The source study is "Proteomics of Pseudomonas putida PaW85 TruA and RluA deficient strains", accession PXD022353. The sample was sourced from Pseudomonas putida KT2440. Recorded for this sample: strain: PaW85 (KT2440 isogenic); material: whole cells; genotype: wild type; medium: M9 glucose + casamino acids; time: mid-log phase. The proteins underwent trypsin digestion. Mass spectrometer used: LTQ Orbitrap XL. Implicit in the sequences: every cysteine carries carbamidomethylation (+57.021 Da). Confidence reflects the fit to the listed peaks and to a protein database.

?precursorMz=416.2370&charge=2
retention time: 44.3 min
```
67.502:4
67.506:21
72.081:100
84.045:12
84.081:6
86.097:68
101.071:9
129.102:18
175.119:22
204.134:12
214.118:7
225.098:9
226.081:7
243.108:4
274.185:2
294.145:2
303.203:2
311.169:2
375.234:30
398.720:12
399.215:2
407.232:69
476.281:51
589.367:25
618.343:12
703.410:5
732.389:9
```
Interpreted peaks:
- imm(V), 72.081
- imm(Q-NH3), 84.045
- imm(L/I), 86.097
- a1, 101.071
- y1, 175.119
- b2-H2O, 225.098
- b2-NH3, 226.081
- b2, 243.108
- y2, 274.185
- y3, 375.234
- p-H2O^2+, 407.232
- y4, 476.281
- y5, 589.367
- y6, 703.410
Call: QNLTTVR, probability 0.99
PTMs: none
Chemical formula: C34H62N12O12
Error: -1.9 ppm
Share of listed intensity explained: 79%
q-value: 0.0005
From protein: Protein translocase subunit SecD (secD, Q88PL5)
Species: Pseudomonas putida
Precursor neutral mass: 830.459 Da
Residues the ladder does not order: none